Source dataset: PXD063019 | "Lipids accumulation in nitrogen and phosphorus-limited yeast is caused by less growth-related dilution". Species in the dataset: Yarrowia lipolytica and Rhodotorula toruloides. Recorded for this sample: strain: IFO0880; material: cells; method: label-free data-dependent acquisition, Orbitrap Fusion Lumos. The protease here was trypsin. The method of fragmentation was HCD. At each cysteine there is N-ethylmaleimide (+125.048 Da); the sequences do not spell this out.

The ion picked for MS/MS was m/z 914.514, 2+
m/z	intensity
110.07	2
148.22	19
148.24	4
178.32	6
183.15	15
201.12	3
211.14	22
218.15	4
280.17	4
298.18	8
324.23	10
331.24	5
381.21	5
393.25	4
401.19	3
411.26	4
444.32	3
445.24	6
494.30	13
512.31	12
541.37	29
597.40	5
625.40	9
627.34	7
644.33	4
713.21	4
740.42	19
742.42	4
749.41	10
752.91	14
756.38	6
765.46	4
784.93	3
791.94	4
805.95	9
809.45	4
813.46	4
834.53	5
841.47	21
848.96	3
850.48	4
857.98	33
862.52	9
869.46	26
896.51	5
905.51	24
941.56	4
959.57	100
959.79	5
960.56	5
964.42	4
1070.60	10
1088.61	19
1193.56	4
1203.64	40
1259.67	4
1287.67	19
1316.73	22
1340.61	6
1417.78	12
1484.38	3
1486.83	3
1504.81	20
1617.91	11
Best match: LPLSTLDEPPSHPLLAK, 99%
Monoisotopic mass: 1827.0142 Da; Matched intensity: 84%; Observed mass: 1827.013 Da; Order not fixed by the main ion series: S11-H12
Annotation:
mz,ion
218.15,y2
331.24,y3
444.32,y4
541.37,y5
765.46,y7
862.52,y8
959.57,y9
1088.61,y10
1203.64,y11
1316.73,y12
1417.78,y13
1504.81,y14
752.91,y14++
1617.91,y15
809.45,y15++
857.98,y16++
211.14,b2
324.23,b3
411.26,b4
512.31,b5
625.40,b6
740.42,b7
869.46,b8
1287.67,b12
644.33,b12++
749.41,b14++
805.95,b15++
841.47,b16++
201.12,y2-NH3
941.56,y9-H2O
1070.60,y10-H2O
848.96,y16-H2O++
393.25,b4-H2O
494.30,b5-H2O
183.15,a2
597.40,a6
1259.67,a12
905.51,precursor-H2O++
280.17,int PLS-H2O
298.18,int PLS
627.34,int PLSTLD
110.07,immonium H